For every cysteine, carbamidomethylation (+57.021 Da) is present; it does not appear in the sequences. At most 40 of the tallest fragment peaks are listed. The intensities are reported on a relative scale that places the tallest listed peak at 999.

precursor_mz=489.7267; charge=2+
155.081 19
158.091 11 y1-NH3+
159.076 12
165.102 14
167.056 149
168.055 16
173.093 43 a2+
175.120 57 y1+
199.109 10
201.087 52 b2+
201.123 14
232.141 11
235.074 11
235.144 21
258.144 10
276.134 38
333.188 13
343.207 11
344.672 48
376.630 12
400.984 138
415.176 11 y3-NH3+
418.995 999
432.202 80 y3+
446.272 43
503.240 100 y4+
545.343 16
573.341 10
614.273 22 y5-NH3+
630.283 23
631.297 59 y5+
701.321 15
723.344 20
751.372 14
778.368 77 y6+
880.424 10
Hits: {"AEFQAPCR": "confident, 99%"}
PTMs: only the fixed ones | Precursor mass error: -0.1 ppm | Intensity explained: 23% | Bonds covered: 5 of 7 | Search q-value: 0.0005 | Measured neutral mass: 977.439 Da | Residues the ladder does not order: A1-E2, P6-C7

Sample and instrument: This one is from Nicotiana benthamiana. Recorded for this sample: material: leaf; treatment: biotin labelling; time: 30 min; extract: streptavidin enrichment of biotinylated proteins. The enzyme used for digestion was trypsin. MS2 spectra: HCD, acquired on Q Exactive.